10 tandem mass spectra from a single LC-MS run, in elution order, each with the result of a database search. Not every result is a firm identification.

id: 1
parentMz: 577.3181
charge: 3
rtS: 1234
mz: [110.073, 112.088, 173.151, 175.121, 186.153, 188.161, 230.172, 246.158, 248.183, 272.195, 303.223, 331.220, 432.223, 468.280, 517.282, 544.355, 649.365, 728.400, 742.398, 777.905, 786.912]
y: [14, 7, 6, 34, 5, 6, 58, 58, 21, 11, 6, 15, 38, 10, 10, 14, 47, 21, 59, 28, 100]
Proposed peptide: (+229.16)-THVEK(+229.16)EDGEAR picked at isotope +1 (near certain)
Modifications: a TMT 6/10/11-plex tag on the N-terminus and a TMT 6/10/11-plex tag on K5; Calculated mass: 1727.9208 Da
Fragment assignments: y1 = 175.12, y2 = 246.16, y4 = 432.22, y7++ = 517.28, b1 = 331.22, b2 = 468.28, b7++ = 649.37, b9++ = 742.40, a1 = 303.22, imm(H) = 110.07, imm(R-NH3) = 112.09, tag ion = 230.17

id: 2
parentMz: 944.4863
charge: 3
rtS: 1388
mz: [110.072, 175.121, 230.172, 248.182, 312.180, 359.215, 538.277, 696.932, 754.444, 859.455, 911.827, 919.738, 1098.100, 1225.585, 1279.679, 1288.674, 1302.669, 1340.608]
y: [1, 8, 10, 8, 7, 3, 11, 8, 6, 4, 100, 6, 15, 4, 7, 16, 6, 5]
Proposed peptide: (+229.16)-ETGLSYTEDDK(+229.16)K(+229.16)AS(+79.97)PEHR picked at isotope +1 (very likely)
Modifications: a TMT 6/10/11-plex tag on the N-terminus, a TMT 6/10/11-plex tag on K11, a TMT 6/10/11-plex tag on K12 and phosphorylation on S14; Calculated mass: 2829.4155 Da
Fragment assignments: y1 = 175.12, y2 = 312.18, y4 = 538.28, b1 = 359.22, b9 = 1225.59, b10 = 1340.61, y8-H3PO4++ = 696.93, y9-H3PO4++ = 754.44, b14-H3PO4++ = 1098.10, b17-H3PO4++ = 1279.68, imm(H) = 110.07, tag ion = 230.17

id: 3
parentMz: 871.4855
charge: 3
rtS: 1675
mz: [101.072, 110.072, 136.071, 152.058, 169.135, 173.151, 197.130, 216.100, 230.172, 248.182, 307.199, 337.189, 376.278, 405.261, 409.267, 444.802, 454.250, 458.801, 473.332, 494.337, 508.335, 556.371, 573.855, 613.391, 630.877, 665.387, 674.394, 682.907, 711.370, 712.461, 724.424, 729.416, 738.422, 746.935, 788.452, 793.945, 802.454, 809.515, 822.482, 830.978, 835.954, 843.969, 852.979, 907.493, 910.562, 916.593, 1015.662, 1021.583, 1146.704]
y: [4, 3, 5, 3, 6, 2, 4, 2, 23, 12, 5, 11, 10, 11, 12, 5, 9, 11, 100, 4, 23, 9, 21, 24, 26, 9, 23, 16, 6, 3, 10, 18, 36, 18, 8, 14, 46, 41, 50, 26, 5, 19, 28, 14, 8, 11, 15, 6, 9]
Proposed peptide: (+229.16)-K(+229.16)TEVVMNSQQTPVGT(+79.97)PK(+229.16) picked at isotope +1 (near certain)
Modifications: a TMT 6/10/11-plex tag on the N-terminus, a TMT 6/10/11-plex tag on K1, phosphorylation on T15 and a TMT 6/10/11-plex tag on K17; Calculated mass: 2610.4061 Da
Fragment assignments: y1 = 376.28, y2 = 473.33, y4 = 711.37, y6 = 907.49, y6++ = 454.25, b3++ = 409.27, b4 = 916.59, b4++ = 458.80, b5 = 1015.66, b5++ = 508.34, b6 = 1146.70, b6++ = 573.86, b7++ = 630.88, b8++ = 674.39, b9++ = 738.42, b10++ = 802.45, b11++ = 852.98, y3-H3PO4 = 556.37, y4-H3PO4 = 613.39, y4-H3PO4++ = 307.20, y5-H3PO4 = 712.46, y6-H3PO4 = 809.52, y6-H3PO4++ = 405.26, y7-H3PO4 = 910.56, b8-H2O++ = 665.39, b9-H2O++ = 729.42, b10-NH3++ = 793.95, b11-H2O++ = 843.97, int(PV-CO) = 169.14, int(PV) = 197.13, int(SQ) = 216.10, imm(Q) = 101.07, tag ion = 230.17

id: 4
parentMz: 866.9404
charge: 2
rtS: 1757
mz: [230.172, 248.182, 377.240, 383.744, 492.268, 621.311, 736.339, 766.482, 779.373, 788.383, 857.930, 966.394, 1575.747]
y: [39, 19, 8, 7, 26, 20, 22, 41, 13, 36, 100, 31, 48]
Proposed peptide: (+229.16)-FDEDDDK(+229.16)SFR picked at isotope +1 (near certain)
Modifications: a TMT 6/10/11-plex tag on the N-terminus and a TMT 6/10/11-plex tag on K7; Calculated mass: 1730.8517 Da
Fragment assignments: y4 = 766.48, b1 = 377.24, b2 = 492.27, b3 = 621.31, b4 = 736.34, b6 = 966.39, p-NH3++ = 857.93, tag ion = 230.17

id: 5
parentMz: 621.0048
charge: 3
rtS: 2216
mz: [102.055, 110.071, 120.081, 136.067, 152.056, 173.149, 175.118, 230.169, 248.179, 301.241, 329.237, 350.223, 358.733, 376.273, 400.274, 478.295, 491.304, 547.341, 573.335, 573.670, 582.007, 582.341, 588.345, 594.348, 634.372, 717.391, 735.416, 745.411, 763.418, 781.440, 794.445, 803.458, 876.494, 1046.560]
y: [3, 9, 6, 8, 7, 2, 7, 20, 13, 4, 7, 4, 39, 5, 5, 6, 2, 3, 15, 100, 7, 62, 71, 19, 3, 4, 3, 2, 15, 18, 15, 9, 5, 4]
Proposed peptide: (+229.16)-VAFSEITS(+79.97)PSK(+229.16)R picked at isotope +1 (very likely); or (+229.16)-VAFSEIT(+79.97)SPSK(+229.16)R picked at isotope +1 (long shot)
Positional isomers that this scan does not fully resolve.
Modifications: a TMT 6/10/11-plex tag on the N-terminus, phosphorylation on S8 and a TMT 6/10/11-plex tag on K11; Calculated mass: 1858.9960 Da
Fragment assignments, taking the likeliest candidate: y1 = 175.12, y4++ = 358.73, b1 = 329.24, b2 = 400.27, b3 = 547.34, b4 = 634.37, b5 = 763.42, b6 = 876.49, y4-NH3++ = 350.22, y11-H3PO4++ = 717.39, b5-H2O = 745.41, b8-H3PO4 = 1046.56, a1 = 301.24, a5 = 735.42, imm(E) = 102.06, imm(F) = 120.08, tag ion = 230.17

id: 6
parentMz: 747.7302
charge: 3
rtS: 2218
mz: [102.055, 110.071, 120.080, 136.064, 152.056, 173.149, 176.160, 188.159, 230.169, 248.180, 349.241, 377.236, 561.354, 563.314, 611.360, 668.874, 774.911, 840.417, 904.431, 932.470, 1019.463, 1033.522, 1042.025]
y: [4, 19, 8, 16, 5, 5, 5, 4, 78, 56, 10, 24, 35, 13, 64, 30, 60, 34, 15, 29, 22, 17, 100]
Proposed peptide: (+229.16)-FWEPDDSTK(+229.16)DGQK(+229.16) picked at isotope +1 (near certain)
Modifications: a TMT 6/10/11-plex tag on the N-terminus, a TMT 6/10/11-plex tag on K9 and a TMT 6/10/11-plex tag on K13; Calculated mass: 2239.1729 Da
Fragment assignments: y3 = 561.35, y7++ = 611.36, y8++ = 668.87, y10++ = 774.91, y12++ = 932.47, b1 = 377.24, b2 = 563.31, b5 = 904.43, b6 = 1019.46, b10++ = 840.42, a1 = 349.24, imm(E) = 102.06, imm(F) = 120.08, tag ion = 230.17

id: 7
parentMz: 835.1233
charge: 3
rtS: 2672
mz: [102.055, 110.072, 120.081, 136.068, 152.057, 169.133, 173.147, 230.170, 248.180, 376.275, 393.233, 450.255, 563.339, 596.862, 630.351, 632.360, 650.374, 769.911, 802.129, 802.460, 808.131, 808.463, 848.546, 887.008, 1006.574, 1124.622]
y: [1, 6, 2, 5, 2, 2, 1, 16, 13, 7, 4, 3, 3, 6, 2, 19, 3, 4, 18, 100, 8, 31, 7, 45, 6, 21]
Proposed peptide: (+229.16)-YGLS(+79.97)PGPVTESTRPVYLK(+229.16) picked at isotope +1 (very likely)
Modifications: a TMT 6/10/11-plex tag on the N-terminus, phosphorylation on S4 and a TMT 6/10/11-plex tag on K18; Calculated mass: 2501.3337 Da
Fragment assignments: y1 = 376.28, y5 = 848.55, y8++ = 596.86, y14++ = 887.01, b1 = 393.23, b2 = 450.26, b3 = 563.34, y17-H3PO4++ = 1006.57, b4-H3PO4 = 632.36, p-H3PO4+++ = 802.13, imm(E) = 102.06, tag ion = 230.17, p-H3PO4+++ iso1 = 802.46

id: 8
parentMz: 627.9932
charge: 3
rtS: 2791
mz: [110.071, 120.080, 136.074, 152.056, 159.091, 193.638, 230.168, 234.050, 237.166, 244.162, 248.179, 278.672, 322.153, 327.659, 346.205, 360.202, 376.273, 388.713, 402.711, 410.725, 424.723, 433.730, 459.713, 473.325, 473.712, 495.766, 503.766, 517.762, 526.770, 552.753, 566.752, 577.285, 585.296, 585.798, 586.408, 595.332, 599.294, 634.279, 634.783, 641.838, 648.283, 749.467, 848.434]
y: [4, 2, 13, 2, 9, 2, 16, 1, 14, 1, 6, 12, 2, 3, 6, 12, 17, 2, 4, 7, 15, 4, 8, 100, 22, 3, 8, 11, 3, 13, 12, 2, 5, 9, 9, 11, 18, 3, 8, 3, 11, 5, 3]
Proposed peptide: (+229.16)-RTS(+79.97)YEWYIPK(+229.16) picked at isotope +1 (very likely); or (+229.16)-RT(+79.97)SYEWYIPK(+229.16) picked at isotope +1 (long shot)
Positional isomers that this scan does not fully resolve.
Modifications: a TMT 6/10/11-plex tag on the N-terminus, phosphorylation on S3 and a TMT 6/10/11-plex tag on K10; Calculated mass: 1879.9639 Da
Fragment assignments, taking the likeliest candidate: y1 = 376.27, y2 = 473.33, y2++ = 237.17, y3 = 586.41, y4 = 749.47, b1++ = 193.64, b2++ = 244.16, b3++ = 327.66, b5++ = 473.71, b6++ = 566.75, b7++ = 648.28, b3-H3PO4++ = 278.67, b4-H3PO4++ = 360.20, b5-H3PO4 = 848.43, b5-H3PO4++ = 424.72, b6-H3PO4++ = 517.76, b7-H3PO4++ = 599.29, imm(Y) = 136.07, imm(W) = 159.09, tag ion = 230.17

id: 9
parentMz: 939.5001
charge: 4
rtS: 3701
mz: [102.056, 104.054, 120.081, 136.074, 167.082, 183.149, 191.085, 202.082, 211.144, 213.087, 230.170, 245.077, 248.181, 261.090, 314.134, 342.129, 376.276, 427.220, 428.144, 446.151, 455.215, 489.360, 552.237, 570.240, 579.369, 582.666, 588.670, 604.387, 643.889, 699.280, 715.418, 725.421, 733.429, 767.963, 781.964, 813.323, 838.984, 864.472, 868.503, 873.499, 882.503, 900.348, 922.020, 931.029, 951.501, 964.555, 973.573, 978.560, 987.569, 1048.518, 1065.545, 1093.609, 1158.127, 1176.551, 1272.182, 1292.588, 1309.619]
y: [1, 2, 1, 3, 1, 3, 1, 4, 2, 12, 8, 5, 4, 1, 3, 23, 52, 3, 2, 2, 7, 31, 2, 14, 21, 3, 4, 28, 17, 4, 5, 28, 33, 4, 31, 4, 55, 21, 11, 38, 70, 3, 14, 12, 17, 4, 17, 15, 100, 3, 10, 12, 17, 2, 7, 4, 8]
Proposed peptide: (+229.16)-TLQK(+229.16)LDEYLNSPLP(+15.99)DEIDENSMEDIK(+229.16) picked at isotope +2 (likely); or (+229.16)-TLQK(+229.16)LDEYLNSPLPDEIDENSM(+15.99)EDIK(+229.16) picked at isotope +2 (long shot)
Positional isomers that this scan does not fully resolve.
Fragment assignments, taking the likeliest candidate: y1 = 376.28, y2 = 489.36, y3 = 604.39, y4 = 733.43, y5 = 864.47, y6 = 951.50, y7 = 1065.55, y9 = 1309.62, b6++ = 579.37, b7++ = 643.89, b8++ = 725.42, b9++ = 781.96, b10++ = 838.98, b11++ = 882.50, b12++ = 931.03, b13++ = 987.57, y4-H2O = 715.42, y7-NH3 = 1048.52, y9-NH3 = 1292.59, b11-H2O++ = 873.50, b12-H2O++ = 922.02, b13-H2O++ = 978.56, int(PL-CO) = 183.15, int(NS) = 202.08, int(PL) = 211.14, int(DE) = 245.08, int(ME) = 261.09, int(DENS) = 446.15, imm(E) = 102.06, imm(M) = 104.05, imm(Y) = 136.07, tag ion = 230.17

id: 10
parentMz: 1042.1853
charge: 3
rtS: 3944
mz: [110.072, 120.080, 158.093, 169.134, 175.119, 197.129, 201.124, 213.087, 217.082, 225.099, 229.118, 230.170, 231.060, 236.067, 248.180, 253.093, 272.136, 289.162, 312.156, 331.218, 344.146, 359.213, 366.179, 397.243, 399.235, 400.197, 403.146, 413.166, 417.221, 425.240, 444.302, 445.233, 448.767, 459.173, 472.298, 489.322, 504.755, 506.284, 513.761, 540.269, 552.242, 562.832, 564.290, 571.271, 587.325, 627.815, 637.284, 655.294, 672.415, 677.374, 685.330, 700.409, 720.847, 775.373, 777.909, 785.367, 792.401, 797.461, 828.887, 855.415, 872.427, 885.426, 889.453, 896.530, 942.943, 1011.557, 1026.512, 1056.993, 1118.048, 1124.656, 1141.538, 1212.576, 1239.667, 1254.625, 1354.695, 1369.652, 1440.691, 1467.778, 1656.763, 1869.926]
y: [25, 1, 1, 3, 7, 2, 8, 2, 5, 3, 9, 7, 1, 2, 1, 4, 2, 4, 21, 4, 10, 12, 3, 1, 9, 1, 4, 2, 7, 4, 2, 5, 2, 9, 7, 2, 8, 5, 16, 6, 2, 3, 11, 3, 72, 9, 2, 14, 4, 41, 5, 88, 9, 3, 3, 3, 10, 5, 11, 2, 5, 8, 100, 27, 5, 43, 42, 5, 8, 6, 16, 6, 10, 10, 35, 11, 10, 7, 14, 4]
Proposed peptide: (+229.16)-ELDLPVDLDDISEADLDHPDLFQNR picked at isotope +1 (near certain)
Modifications: a TMT 6/10/11-plex tag on the N-terminus; Calculated mass: 3122.5247 Da
Fragment assignments: y1 = 175.12, y2 = 289.16, y3 = 417.22, y4 = 564.29, y5 = 677.37, y6 = 792.40, y7 = 889.45, y7++ = 445.23, y8 = 1026.51, y8++ = 513.76, y9 = 1141.54, y9++ = 571.27, y10 = 1254.63, y10++ = 627.82, y11 = 1369.65, y11++ = 685.33, y12 = 1440.69, y12++ = 720.85, y13++ = 785.37, y14 = 1656.76, y14++ = 828.89, y15++ = 885.43, y16++ = 942.94, y18++ = 1056.99, y21++ = 1212.58, b1 = 359.21, b2 = 472.30, b3 = 587.33, b4 = 700.41, b5 = 797.46, b6 = 896.53, b7 = 1011.56, b9 = 1239.67, b10 = 1354.70, b11 = 1467.78, b15 = 1869.93, b18++ = 1118.05, y1-NH3 = 158.09, y2-NH3 = 272.14, y3-NH3 = 400.20, y6-NH3 = 775.37, y7-NH3 = 872.43, y8-H2O++ = 504.76, a1 = 331.22, a2 = 444.30, a4 = 672.42, int(PV-CO) = 169.13, int(PV) = 197.13, int(IS) = 201.12, int(PD) = 213.09, int(SE) = 217.08, int(DH-CO) = 225.10, int(LD) = 229.12, int(DD) = 231.06, int(DH) = 253.09, int(PVD) = 312.16, int(DLD) = 344.15, int(LDH) = 366.18, int(SEAD) = 403.15, int(DLPV) = 425.24, int(DLDD) = 459.17, int(PVDLD) = 540.27, int(PVDLDD) = 655.29, imm(H) = 110.07, imm(F) = 120.08, tag ion = 230.17

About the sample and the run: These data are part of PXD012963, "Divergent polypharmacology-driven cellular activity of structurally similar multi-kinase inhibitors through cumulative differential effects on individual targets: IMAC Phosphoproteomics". The material is from Homo sapiens. Digestion was done with trypsin. Spectrometer: Q Exactive.